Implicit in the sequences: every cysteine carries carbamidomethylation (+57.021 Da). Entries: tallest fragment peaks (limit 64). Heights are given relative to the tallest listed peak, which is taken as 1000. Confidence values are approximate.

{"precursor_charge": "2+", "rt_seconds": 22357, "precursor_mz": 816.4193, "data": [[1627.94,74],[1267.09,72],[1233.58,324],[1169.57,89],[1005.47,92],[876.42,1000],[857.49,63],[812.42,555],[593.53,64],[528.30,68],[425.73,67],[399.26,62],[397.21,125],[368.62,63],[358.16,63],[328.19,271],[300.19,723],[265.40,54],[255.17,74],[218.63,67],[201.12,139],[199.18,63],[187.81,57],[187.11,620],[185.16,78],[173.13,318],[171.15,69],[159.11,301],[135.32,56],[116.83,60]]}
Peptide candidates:
* SVLVDLEPGTM(ox)DAIR (confidence 90%)
Formula: C69H118N18O25S; Intensity explained: 72%; Source protein: Tubulin beta chain (TRIADDRAFT_22309, B3RS67)
Assigned peaks:
  159.11 a2
  187.11 b2
  300.19 b3
  328.19 int. LVD
  358.16 int. DLE
  397.21 int. LEPG
  399.26 b4
  812.42 y8-CH4SO
  876.42 y8
  1005.47 y9
  1233.58 y11

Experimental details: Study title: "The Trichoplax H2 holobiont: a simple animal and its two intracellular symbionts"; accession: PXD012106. The sample was sourced from Trichoplax sp. H2. Recorded for this sample: material: whole animals. Digestion protease: trypsin. Fragment spectra were generated by HCD and measured on Q Exactive.